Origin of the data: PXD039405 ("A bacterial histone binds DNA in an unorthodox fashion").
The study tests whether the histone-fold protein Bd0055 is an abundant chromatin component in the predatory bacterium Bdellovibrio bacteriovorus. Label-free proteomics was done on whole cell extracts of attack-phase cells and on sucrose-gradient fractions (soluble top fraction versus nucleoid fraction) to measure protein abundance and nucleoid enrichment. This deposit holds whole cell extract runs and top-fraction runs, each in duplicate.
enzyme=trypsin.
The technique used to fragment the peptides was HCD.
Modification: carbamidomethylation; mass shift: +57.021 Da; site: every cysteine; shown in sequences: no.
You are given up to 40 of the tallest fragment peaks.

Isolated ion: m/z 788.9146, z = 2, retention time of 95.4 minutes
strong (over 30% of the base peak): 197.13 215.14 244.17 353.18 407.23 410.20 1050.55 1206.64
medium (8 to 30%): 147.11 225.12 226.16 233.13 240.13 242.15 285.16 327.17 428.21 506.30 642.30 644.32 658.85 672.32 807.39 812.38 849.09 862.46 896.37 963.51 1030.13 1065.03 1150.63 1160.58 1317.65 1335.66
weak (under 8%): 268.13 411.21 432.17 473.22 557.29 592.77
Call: EIQGVSTENLVYPK
Confidence: firm
Other candidates: none in contention
Modified residues: none
Error: +0.1 ppm
Explained intensity: 75%
Bonds covered: 9 of 13
Organism: Bdellovibrio bacteriovorus
Order taken from the database: E1-Q3, E8-L10
Labelled peaks: 147.11 -> y1, 215.14 -> a2, 225.12 -> b2-H2O, 226.16 -> y2-H2O, 242.15 -> internal IQ, 244.17 -> y2, 285.16 -> internal QGV, 353.18 -> b3-H2O, 407.23 -> y3, 410.20 -> b4-H2O, 428.21 -> b4, 432.17 -> internal STEN, 506.30 -> y4, 658.85 -> y12-H2O 2+, 862.46 -> y7, 963.51 -> y8, 1050.55 -> y9, 1206.64 -> y11, 1317.65 -> y12-NH3